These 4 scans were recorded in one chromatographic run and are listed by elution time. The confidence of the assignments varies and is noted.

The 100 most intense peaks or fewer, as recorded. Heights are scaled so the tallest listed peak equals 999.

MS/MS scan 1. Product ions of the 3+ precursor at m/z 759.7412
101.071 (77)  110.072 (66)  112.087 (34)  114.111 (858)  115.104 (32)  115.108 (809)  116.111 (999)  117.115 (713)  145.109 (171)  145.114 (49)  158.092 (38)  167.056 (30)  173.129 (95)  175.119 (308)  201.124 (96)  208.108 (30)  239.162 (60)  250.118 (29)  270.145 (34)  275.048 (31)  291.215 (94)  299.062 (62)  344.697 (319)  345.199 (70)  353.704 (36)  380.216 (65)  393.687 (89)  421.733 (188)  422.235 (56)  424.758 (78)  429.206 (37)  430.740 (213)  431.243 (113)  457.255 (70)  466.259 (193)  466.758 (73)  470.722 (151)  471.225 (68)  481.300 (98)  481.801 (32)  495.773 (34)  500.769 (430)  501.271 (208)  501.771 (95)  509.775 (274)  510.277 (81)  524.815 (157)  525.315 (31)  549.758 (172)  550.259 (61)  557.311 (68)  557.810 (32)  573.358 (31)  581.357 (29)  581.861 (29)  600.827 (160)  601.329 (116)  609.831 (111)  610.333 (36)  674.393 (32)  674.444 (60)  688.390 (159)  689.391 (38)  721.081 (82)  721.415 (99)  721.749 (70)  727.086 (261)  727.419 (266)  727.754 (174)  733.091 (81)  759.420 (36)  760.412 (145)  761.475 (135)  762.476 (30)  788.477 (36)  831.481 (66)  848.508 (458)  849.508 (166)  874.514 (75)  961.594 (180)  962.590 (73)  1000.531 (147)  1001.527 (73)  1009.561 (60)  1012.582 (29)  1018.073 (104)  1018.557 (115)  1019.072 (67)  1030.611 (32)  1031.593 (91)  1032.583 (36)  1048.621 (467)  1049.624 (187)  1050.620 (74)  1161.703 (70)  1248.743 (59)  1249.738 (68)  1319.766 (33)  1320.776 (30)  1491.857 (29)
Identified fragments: 175.119 y(1); 674.444 y(4); 761.475 y(5); 848.508 y(6); 424.758 y(6)(2+); 961.594 y(7); 481.300 y(7)(2+); 1048.621 y(8); 524.815 y(8)(2+); 1161.703 y(9); 581.357 y(9)(2+); 1248.743 y(10); 1319.766 y(11); 1491.857 y(13); 393.687 b(4)(2+); 429.206 b(5)(2+); 158.092 y(1)-NH3; 831.481 y(6)-NH3; 1030.611 y(8)-H2O; 1031.593 y(8)-NH3; 573.358 b(3)-H3PO4; 688.390 b(4)-H3PO4; 344.697 b(4)-H3PO4(2+); 380.216 b(5)-H3PO4(2+); 430.740 b(6)-H3PO4(2+); 470.722 b(6)-H2O(2+); 466.259 b(7)-H3PO4(2+); 509.775 b(8)-H3PO4(2+); 549.758 b(8)-H2O(2+); 609.831 b(10)-H3PO4(2+); 727.086 precursor-H3PO4(3+); 173.129 int. SI-CO; 201.124 int. SI; 112.087 immonium R-NH3; 145.109 intact tag; 114.111 tag reporter; 115.104 tag reporter; 115.108 tag reporter; 116.111 tag reporter; 117.115 tag reporter; 345.199 b(4)-H3PO4(2+) isotope; 431.243 b(6)-H3PO4(2+) isotope; 466.758 b(7)-H3PO4(2+) isotope; 471.225 b(6)-H2O(2+) isotope; 481.801 y(7)(2+) isotope; 510.277 b(8)-H3PO4(2+) isotope; 525.315 y(8)(2+) isotope; 550.259 b(8)-H2O(2+) isotope; 581.861 y(9)(2+) isotope; 610.333 b(10)-H3PO4(2+) isotope; 689.391 b(4)-H3PO4 isotope; 727.419 precursor-H3PO4(3+) isotope; 727.754 precursor-H3PO4(3+) 2nd isotope; 762.476 y(5) isotope; 849.508 y(6) isotope; 962.590 y(7) isotope; 1049.624 y(8) isotope; 1050.620 y(8) 2nd isotope; 1249.738 y(10) isotope; 1320.776 y(11) isotope
Candidate sequences:
1. (itraq4)-S(ph)K(itraq4)SDATASISLSSNLK(itraq4)R (favoured)
2. (itraq4)-SK(itraq4)S(ph)DATASISLSSNLK(itraq4)R (outside chance)
The site of the modification is ambiguous.
Taxon: Mus musculus

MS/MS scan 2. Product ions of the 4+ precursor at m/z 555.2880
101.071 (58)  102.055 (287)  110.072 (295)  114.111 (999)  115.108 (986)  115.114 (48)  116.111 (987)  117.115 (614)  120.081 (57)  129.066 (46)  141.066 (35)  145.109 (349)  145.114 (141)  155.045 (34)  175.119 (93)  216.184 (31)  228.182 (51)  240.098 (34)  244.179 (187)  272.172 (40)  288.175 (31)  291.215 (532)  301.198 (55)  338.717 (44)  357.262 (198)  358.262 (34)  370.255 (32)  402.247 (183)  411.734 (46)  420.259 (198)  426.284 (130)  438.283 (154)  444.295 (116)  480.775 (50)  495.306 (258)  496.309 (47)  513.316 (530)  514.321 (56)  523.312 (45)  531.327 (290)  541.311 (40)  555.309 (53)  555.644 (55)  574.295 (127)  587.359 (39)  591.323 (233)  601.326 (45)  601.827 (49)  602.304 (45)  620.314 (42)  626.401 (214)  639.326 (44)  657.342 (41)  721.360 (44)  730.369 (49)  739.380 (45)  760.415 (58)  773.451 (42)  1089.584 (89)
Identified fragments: 291.215 y(1); 420.259 y(2); 591.323 y(4); 244.179 b(1); 357.262 b(2); 444.295 b(3); 531.327 b(4); 773.451 b(6); 587.359 b(8)(2+); 402.247 y(2)-H2O; 574.295 y(4)-NH3; 426.284 b(3)-H2O; 513.316 b(4)-H2O; 626.401 b(5)-H2O; 216.184 a(1); 101.071 immonium Q; 102.055 immonium E; 145.109 intact tag; 114.111 tag reporter; 115.108 tag reporter; 115.114 tag reporter; 116.111 tag reporter; 117.115 tag reporter; 358.262 b(2) isotope; 514.321 b(4)-H2O isotope
Candidate sequences:
1. (itraq4)-VISSIEQK(itraq4)TS(ph)ADGNEK(itraq4) (favoured)
2. (itraq4)-VISSIEQK(itraq4)T(ph)SADGNEK(itraq4) (outside chance)
The site of the modification is ambiguous.
Taxon: Mus musculus

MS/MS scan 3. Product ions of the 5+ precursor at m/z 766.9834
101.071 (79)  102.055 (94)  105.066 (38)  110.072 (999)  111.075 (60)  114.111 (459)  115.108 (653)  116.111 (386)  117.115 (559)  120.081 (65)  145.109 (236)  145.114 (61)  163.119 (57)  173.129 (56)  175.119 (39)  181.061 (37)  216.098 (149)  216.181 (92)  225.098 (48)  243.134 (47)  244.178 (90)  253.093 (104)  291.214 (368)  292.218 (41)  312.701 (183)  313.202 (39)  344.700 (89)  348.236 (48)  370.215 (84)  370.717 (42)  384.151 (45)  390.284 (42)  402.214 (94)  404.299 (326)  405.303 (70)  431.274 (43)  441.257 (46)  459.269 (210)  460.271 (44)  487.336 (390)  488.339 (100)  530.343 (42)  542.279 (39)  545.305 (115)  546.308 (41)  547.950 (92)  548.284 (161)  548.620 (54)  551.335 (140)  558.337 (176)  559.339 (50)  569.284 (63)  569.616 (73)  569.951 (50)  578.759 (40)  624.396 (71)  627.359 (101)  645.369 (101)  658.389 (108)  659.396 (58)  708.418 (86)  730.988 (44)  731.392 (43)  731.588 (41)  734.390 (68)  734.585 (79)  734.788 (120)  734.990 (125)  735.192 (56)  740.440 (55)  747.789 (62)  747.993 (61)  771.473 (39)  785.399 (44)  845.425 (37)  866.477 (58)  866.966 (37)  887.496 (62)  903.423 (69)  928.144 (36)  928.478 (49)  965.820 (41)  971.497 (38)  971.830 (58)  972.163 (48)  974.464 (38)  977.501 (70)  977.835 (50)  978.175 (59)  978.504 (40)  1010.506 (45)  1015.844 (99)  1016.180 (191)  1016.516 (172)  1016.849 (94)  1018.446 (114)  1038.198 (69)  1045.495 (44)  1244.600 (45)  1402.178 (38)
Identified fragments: 291.214 y(1); 404.299 y(2); 551.335 y(3); 344.700 y(4)(2+); 402.214 y(5)(2+); 569.284 y(12)(3+); 244.178 b(1); 459.269 b(3); 558.337 b(4); 645.369 b(5); 887.496 b(7); 866.477 b(13)(2+); 487.336 y(3)-CH4SO; 624.396 y(4)-CH4SO; 312.701 y(4)-CH4SO(2+); 370.215 y(5)-CH4SO(2+); 441.257 b(3)-H2O; 627.359 b(5)-H2O; 740.440 b(6)-H2O; 216.181 a(1); 431.274 a(3); 530.343 a(4); 101.071 immonium Q; 102.055 immonium E; 110.072 immonium H; 145.109 intact tag; 114.111 tag reporter; 115.108 tag reporter; 116.111 tag reporter; 117.115 tag reporter; 111.075 immonium H isotope; 292.218 y(1) isotope; 313.202 y(4)-CH4SO(2+) isotope; 370.717 y(5)-CH4SO(2+) isotope; 405.303 y(2) isotope; 460.271 b(3) isotope; 488.339 y(3)-CH4SO isotope; 559.339 b(4) isotope; 569.616 y(12)(3+) isotope; 569.951 y(12)(3+) 2nd isotope
Candidate sequences:
1. (itraq4)-VSQVSLESLEK(itraq4)ENVQS(ph)PRYLEEDDHM(ox)IK(itraq4) (favoured)
2. (itraq4)-VSQVSLES(ph)LEK(itraq4)ENVQSPRYLEEDDHM(ox)IK(itraq4) (outside chance)
The site of the modification is ambiguous.
Taxon: Mus musculus

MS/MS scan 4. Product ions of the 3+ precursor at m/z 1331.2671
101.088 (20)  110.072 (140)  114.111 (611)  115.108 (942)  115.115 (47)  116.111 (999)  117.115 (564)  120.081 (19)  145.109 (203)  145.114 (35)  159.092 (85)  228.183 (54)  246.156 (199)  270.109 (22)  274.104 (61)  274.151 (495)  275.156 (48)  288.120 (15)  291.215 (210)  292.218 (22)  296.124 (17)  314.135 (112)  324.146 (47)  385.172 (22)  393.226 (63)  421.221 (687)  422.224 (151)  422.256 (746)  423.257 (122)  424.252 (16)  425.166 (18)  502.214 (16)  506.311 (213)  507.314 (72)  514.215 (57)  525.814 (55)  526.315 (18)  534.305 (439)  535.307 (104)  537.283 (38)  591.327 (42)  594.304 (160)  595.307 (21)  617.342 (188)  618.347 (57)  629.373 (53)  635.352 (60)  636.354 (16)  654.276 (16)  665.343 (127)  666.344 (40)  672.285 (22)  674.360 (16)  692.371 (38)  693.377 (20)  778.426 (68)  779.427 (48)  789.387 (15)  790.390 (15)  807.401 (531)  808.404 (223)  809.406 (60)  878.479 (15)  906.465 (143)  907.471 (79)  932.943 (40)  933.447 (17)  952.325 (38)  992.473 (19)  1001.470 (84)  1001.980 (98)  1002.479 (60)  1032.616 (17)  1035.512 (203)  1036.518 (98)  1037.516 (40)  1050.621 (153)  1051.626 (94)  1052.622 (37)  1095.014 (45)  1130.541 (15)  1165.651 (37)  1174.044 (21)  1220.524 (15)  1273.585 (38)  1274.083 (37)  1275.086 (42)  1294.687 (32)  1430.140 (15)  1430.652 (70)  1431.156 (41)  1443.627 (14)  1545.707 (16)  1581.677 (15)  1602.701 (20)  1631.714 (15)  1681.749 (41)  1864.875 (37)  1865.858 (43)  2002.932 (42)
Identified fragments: 291.215 y(1); 422.256 y(2); 537.283 y(3); 594.304 y(4); 665.343 y(5); 778.426 y(6); 1050.621 y(7); 525.814 y(7)(2+); 1165.651 y(8); 1294.687 y(9); 274.151 b(1); 421.221 b(2); 534.305 b(3); 635.352 b(4); 692.371 b(5); 807.401 b(6); 906.465 b(7); 1035.512 b(8); 1032.616 y(7)-H2O; 1864.875 y(14)-H3PO4; 932.943 y(14)-H3PO4(2+); 1001.470 y(15)-H3PO4(2+); 1273.585 y(20)-H3PO4(2+); 617.342 b(4)-H2O; 674.360 b(5)-H2O; 789.387 b(6)-H2O; 246.156 a(1); 393.226 a(2); 506.311 a(3); 878.479 a(7); 270.109 int. TDA-H2O; 274.104 int. TGD; 288.120 int. TDA; 296.124 int. PTD-H2O; 314.135 int. PTD; 324.146 int. WH; 385.172 int. PTDA; 514.215 int. PTDAE; 110.072 immonium H; 120.081 immonium F; 159.092 immonium W; 145.109 intact tag; 114.111 tag reporter; 115.108 tag reporter; 115.115 tag reporter; 116.111 tag reporter; 117.115 tag reporter; 275.156 b(1) isotope; 292.218 y(1) isotope; 422.224 b(2) isotope; 423.257 y(2) isotope; 507.314 a(3) isotope; 526.315 y(7)(2+) isotope; 535.307 b(3) isotope; 595.307 y(4) isotope; 618.347 b(4)-H2O isotope; 636.354 b(4) isotope; 666.344 y(5) isotope; 693.377 b(5) isotope; 779.427 y(6) isotope; 808.404 b(6) isotope; 809.406 b(6) 2nd isotope; 907.471 b(7) isotope; 933.447 y(14)-H3PO4(2+) isotope; 1001.980 y(15)-H3PO4(2+) isotope; 1002.479 y(15)-H3PO4(2+) 2nd isotope; 1036.518 b(8) isotope; 1037.516 b(8) 2nd isotope; 1051.626 y(7) isotope; 1052.622 y(7) 2nd isotope; 1274.083 y(20)-H3PO4(2+) isotope
Candidate sequences:
1. (itraq4)-EFITGDVEPTDAESAWHS(ph)ENEEEDK(itraq4)LAGDMK(itraq4) (secure)
PTMs: an iTRAQ 4-plex tag on the N-terminus, phosphorylation on S18, an iTRAQ 4-plex tag on K25 and an iTRAQ 4-plex tag on K31; Formula: C159[13C]9H256N40[15N]3O65PS; Share of listed intensity explained: 93%; Cleavages seen: 17 of 30; Taxon: Mus musculus

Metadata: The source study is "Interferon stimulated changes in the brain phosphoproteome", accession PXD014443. Sample source (organism): Mus musculus. Digest: trypsin. What were the spectra measured on? Q Exactive.